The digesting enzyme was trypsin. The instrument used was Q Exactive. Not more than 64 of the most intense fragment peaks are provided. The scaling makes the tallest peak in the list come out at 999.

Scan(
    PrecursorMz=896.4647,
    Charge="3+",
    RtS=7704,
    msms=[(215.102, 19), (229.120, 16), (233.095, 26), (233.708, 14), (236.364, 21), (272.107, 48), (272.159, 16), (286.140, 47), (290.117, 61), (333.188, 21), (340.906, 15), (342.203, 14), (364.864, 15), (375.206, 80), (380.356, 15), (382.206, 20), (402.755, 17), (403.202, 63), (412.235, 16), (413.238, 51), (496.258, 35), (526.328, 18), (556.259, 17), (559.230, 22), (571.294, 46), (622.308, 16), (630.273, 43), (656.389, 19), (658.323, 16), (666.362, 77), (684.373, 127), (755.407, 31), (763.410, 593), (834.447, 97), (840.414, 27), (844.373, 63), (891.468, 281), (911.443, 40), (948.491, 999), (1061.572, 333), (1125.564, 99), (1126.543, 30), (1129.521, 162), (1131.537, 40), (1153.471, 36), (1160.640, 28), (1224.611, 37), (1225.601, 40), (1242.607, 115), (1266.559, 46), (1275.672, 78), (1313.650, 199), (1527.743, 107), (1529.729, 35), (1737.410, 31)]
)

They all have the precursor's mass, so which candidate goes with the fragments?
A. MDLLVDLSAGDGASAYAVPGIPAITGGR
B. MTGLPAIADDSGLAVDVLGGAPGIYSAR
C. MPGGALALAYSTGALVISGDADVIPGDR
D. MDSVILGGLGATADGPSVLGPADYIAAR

B = MTGLPAIADDSGLAVDVLGGAPGIYSAR.

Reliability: 0.99
Fragment matches:
ion	m/z
y10	948.491
y7	763.410
y11	1061.572
y9	891.468
b14	1313.650
b12	1129.521
b7	684.373
b13	1242.607
b16	1527.743
y8	834.447
a4	375.206
y13	1275.672
y6	666.362
b4	403.202
b3	290.117
b3-H2O	272.107
internal AVD	286.140
b6	571.294
b13-H2O	1224.611
y4	496.258
b8	755.407
y12	1160.640
b2	233.095
y3	333.188
y7²⁺	382.206
internal VD	215.102
internal TGL	272.159